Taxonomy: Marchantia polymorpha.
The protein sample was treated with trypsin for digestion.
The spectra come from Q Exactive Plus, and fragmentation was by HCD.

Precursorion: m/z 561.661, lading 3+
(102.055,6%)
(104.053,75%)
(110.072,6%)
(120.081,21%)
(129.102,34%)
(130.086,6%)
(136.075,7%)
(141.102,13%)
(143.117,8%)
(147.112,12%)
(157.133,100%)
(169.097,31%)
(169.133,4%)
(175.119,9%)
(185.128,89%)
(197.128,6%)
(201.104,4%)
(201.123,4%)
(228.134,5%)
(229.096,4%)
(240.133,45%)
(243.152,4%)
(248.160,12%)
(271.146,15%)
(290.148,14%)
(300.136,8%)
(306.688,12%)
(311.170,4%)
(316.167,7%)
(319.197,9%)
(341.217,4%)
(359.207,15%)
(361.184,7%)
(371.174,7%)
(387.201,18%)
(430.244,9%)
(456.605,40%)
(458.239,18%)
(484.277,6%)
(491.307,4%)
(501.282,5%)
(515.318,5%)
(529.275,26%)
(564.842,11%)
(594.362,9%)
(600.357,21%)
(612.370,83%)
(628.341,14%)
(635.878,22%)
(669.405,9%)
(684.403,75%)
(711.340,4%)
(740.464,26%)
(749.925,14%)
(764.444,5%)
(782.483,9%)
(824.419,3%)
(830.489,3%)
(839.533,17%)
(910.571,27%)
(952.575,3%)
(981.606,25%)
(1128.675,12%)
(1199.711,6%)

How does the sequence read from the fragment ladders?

A neutral mass of 1681.961 Da follows from the precursor at m/z 561.661 with charge 3+.

The y series is read from the C-terminus and starts from water plus a proton (19.018):
y1 147.112: +128.094 = K
y2 248.160: +101.048 = T
y3 319.197: +71.037 = A
y5 515.318: +196.121 = possibly P + V (order not shown)
y6 612.370: +97.052 = P
y7 740.464: +128.094 = K
y8 839.533: +99.069 = V
y9 910.571: +71.038 = A
y10 981.606: +71.035 = A
y11 1128.675: +147.069 = F
y12 1199.711: +71.036 = A
Mass difference, last y ion to MH+: 483.26 = unidentified residues

b ions, from the N-terminus, starting at a proton (1.007):
b2 185.128: +184.121 = possibly A + L/I (order not shown)
b3 316.167: +131.039 = M

The complement of y 1199.711 lies 168.10 from b 316.167: possibly A + P (order not shown)

These steps get as far as [184.121]M[168.10]AFAAVKP[196.121]ATK, leaving the gaps open.

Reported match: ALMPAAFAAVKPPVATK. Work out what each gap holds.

- AL: calculated 184.121, observed 184.121
- PA: calculated 168.090, observed 168.10
- PV: calculated 196.121, observed 196.121
Peptide mass: 1681.959 Da (calculated).

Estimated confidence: 99%
Fragment annotation: Imm-M at 104.053, Imm-F at 120.081, y1-H2O+ at 129.102, y1-NH3+ at 130.086, int(PA-CO) at 141.102, y1+ at 147.112, a2+ at 157.133, int(PA) at 169.097, int(PV-CO) at 169.133, b2+ at 185.128, int(PV) at 197.128, y4-NH3++ at 201.123, int(PAA) at 240.133, y2+ at 248.160, int(AAF) at 290.148, int(MPA) at 300.136, y6++ at 306.688, b3+ at 316.167, y3+ at 319.197, int(AAFA) at 361.184, int(MPAA) at 371.174, int(PAAF) at 387.201, y14+++ at 456.605, int(PAAFA) at 458.239, y10++ at 491.307, y5+ at 515.318, int(PAAFAA) at 529.275, y11++ at 564.842, y6-H2O+ at 594.362, y12++ at 600.357, y6+ at 612.370, y13++ at 635.878, y14++ at 684.403, y7+ at 740.464, y15++ at 749.925, y8+ at 839.533, y9+ at 910.571, y10+ at 981.606, y11+ at 1128.675, y12+ at 1199.711